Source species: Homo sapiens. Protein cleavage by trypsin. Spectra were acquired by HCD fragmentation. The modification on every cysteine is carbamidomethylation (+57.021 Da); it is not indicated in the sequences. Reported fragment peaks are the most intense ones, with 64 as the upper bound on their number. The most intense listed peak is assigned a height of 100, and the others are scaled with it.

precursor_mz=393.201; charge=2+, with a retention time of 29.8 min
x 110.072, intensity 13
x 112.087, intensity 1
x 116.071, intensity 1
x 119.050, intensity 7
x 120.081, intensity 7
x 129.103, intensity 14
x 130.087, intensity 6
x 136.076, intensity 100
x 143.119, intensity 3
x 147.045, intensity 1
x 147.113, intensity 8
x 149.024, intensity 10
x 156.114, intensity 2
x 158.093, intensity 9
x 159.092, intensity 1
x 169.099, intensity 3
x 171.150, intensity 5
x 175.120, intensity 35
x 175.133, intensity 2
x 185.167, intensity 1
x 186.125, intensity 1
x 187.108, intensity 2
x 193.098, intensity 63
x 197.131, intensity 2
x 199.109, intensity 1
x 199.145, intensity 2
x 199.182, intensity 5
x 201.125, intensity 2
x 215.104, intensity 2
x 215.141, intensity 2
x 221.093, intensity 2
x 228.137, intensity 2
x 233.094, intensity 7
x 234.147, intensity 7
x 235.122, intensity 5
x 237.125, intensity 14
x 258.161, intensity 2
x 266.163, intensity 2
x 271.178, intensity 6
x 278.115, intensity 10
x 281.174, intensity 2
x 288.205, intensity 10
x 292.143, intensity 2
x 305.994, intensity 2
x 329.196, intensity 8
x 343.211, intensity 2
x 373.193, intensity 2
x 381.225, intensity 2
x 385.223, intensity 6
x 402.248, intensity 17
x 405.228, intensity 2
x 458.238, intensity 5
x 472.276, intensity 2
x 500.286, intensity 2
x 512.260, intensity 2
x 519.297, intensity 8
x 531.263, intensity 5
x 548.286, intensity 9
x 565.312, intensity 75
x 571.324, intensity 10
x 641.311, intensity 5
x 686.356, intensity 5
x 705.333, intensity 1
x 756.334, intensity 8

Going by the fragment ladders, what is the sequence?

The uncharged mass of the precursor at m/z 393.201 (2+) is 784.387 Da.

y series, read from the C-terminus, beginning at water plus a proton (19.018):
y1 175.120: +156.102 = R
y2 288.205: +113.085 = L/I
y3 402.248: +114.043 = N
y4 565.312: +163.064 = Y
Last y ion to MH+: 220.08 = tentatively G + Y, order unknown

These singly charged ions give only part of the sequence: [220.08 Da]YNLR. L stands for leucine or isoleucine, which have the same mass.

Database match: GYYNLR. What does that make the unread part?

220.08 = GY (calculated 220.085)
The whole peptide comes to 784.387 Da, against 784.387 measured.

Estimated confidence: 90%
Fragment matches:
175.120	y1 +R
288.205	y2 +L
402.248	y3 +N
565.312	y4 +Y
221.093	b2 +GY
158.093	y1-NH3
271.178	y2-NH3
385.223	y3-NH3
548.286	y4-NH3
193.098	a2
228.137	int NL
278.115	int YN
112.087	imm. R-NH3
136.076	imm. Y